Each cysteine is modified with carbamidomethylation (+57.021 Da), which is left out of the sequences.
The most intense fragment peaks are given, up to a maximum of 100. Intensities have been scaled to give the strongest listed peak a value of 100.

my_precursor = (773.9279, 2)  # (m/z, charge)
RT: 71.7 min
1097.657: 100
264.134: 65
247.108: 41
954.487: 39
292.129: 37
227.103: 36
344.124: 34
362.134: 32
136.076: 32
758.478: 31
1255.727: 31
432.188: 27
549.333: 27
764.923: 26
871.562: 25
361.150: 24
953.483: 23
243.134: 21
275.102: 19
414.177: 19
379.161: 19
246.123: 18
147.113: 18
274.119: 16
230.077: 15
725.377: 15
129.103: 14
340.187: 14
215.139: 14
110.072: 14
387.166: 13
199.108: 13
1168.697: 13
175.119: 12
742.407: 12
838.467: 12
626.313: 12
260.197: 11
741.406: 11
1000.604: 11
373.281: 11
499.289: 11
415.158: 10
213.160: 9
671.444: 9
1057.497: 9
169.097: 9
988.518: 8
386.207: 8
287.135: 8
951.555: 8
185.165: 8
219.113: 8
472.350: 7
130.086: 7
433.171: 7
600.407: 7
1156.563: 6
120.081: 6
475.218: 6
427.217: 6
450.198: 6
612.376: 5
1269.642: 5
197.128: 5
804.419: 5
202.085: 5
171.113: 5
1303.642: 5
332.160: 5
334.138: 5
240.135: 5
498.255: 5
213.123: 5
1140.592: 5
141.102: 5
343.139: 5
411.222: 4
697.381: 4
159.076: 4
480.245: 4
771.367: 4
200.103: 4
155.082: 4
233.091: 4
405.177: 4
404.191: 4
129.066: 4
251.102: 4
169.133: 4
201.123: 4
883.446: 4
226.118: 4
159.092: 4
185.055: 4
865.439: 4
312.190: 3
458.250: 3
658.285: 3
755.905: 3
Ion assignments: y1+ at 147.113, y2+ at 260.197, y3+ at 373.281, y4+ at 472.350, y5+ at 600.407, y6+ at 671.444, y7+ at 758.478, y8+ at 871.562, y9+ at 1000.604, y10+ at 1097.657, y10++ at 549.333, y11+ at 1168.697, y12+ at 1255.727, b2+ at 292.129, b3+ at 379.161, b4+ at 450.198, y1-H2O+ at 129.103, y1-NH3+ at 130.086, b2-H2O+ at 274.119, b2-NH3+ at 275.102, b3-H2O+ at 361.150, b3-NH3+ at 362.134, b4-H2O+ at 432.188, b4-NH3+ at 433.171, b6-H2O+ at 658.285, b7-H2O+ at 771.367, b10-H2O+ at 1057.497, b11-H2O+ at 1156.563, b12-H2O+ at 1269.642, a2+ at 264.134, precursor-H2O++ at 764.923, int. AP-CO at 141.102, int. SA at 159.076, int. AP at 169.097, int. VL-CO at 185.165, int. PE-CO at 199.108, int. AQ at 200.103, int. IS at 201.123, int. VL at 213.160, int. EI-CO at 215.139, int. PE at 227.103, int. YS-H2O at 233.091, int. EI at 243.134, int. YS at 251.102, int. SAQ at 287.135, int. PEI at 340.187, int. APEI at 411.222, int. PEIS at 427.217, int. PEISA at 498.255, int. PEISAQ at 626.313, Imm-Y at 136.076
First choice: QYSAPEISAQVLLK (confidence 0.99)
Modifications: none; Elemental formula: C70H115N17O22; Theoretical neutral mass: 1545.8403 Da; Error: +0.6 ppm; Matched intensity: 65%; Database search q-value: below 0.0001; Protein match: Chaperone protein DnaK (dnaK, A0AAE6KSK2); Location: 107-120; Precursor neutral mass: 1545.841 Da; Order not fixed by the main ion series: Q1-Y2

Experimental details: organism=Myxococcus xanthus DK 1622. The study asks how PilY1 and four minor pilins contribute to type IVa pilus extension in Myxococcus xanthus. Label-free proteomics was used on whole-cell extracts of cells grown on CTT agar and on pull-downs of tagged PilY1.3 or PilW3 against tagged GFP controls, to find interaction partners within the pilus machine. Sample conditions: strain: DK1622 derivative. Protease used: trypsin. Instrument = Q Exactive.